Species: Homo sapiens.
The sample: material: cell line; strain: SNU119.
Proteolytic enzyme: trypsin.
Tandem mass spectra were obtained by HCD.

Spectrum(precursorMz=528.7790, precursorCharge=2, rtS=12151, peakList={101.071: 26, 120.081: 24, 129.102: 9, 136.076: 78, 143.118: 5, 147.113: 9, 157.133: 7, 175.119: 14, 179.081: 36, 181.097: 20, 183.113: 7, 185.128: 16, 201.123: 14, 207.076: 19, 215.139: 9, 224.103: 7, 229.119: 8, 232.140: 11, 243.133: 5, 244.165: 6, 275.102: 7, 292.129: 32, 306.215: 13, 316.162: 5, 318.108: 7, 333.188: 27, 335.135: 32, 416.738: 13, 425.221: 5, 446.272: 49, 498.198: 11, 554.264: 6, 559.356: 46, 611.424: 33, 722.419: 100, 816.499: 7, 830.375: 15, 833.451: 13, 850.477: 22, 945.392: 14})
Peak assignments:
y1	175.119
y2	232.140
y3	333.188
y4	446.272
y5	559.356
y6	722.419
y7	850.477
b1	207.076
b2	335.135
b3	498.198
y3-NH3	316.162
y7-NH3	833.451
y7-H2O²⁺	416.738
b2-NH3	318.108
a1	179.081
int(LT)	215.139
int(QY)	292.129
immonium Q	101.071
immonium Y	136.076
Proposed peptide: [Carbamyl]-YQYLLTGR
Est. probability: 99%
Chemical formula: C48H73N13O14
Calculated monoisotopic mass: 1055.5400 Da
Error: +3.3 ppm
Matched intensity: 70%
Organism: Homo sapiens
Neutral mass: 1055.543 Da